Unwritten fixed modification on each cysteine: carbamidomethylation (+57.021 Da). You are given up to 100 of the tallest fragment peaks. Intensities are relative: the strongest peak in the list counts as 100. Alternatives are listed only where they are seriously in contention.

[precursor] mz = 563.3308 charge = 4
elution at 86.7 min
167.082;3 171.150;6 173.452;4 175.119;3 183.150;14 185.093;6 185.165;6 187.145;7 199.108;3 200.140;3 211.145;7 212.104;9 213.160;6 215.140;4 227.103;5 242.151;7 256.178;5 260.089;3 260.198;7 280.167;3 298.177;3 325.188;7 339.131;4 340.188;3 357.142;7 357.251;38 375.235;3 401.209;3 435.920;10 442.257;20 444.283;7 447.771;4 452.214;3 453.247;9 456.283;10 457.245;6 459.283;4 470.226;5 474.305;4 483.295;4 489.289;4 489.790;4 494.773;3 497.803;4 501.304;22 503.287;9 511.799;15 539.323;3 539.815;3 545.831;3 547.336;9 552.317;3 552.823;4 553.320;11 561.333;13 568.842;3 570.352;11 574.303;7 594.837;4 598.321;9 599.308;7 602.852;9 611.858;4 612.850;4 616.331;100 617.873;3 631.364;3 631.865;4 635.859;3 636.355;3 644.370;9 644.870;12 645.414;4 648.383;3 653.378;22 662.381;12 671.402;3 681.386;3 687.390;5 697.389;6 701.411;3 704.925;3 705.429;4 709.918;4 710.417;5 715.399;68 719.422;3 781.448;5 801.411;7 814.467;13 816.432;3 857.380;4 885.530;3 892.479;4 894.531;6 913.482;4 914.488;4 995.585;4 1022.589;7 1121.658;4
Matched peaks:
y2	260.198
y3	357.251
y4	444.283
y5	501.304
y6	616.331
y7	715.399
y8	814.467
b2	256.178
b3	442.257
b4	570.352
b6	781.448
b7	894.531
b7 2+	447.771
b8	1022.589
b8 2+	511.799
b9	1121.658
b9 2+	561.333
b10 2+	611.858
b11 2+	662.381
y5-H2O	483.295
y5-H2O 2+	242.151
y6-H2O	598.321
y6-NH3	599.308
y7-H2O	697.389
b4-NH3	553.320
b8-NH3 2+	503.287
b9-NH3 2+	552.823
b10-H2O 2+	602.852
b11-H2O 2+	653.378
b12-H2O 2+	709.918
b12-NH3 2+	710.417
SP-H2O internal	167.082
PI-CO internal	183.150
SP internal	185.093
LV-CO internal	185.165
TL-CO internal	187.145
PI internal	211.145
PN internal	212.104
LV internal	213.160
TL internal	215.140
N(deam)GS internal	260.089
SPI-H2O internal	280.167
SPI internal	298.177
PNL internal	325.188
N(deam)GSP internal	357.142
PNLQ internal	453.247
PNLQV internal	552.317
ID: RVWKPNLQVTTLVVN(deam)GSPIK
Conf.: 0.99
Modified residues: deamidation on N15 | Elemental formula: C103H172N28O28 | Calculated monoisotopic mass: 2249.2896 Da | Cleavages seen: 16 of 19 | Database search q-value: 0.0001 | Protein match: Large ribosomal subunit protein bL28 (rpmB, Q8RDR9) | Position in protein: 26-45 | Measured neutral mass: 2249.294 Da | Order taken from the database: R1-V2, P5-N6, I19-K20

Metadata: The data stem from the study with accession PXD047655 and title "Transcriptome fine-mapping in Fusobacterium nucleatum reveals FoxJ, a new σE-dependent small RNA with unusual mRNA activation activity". Species of origin: Fusobacterium nucleatum subsp. nucleatum ATCC 23726. Recorded for this sample: strain: ATCC 23726; material: cells; genome: NZ_CP028109.1. The proteins were cleaved with trypsin. Fragmentation was carried out by HCD, with Orbitrap Fusion as the instrument.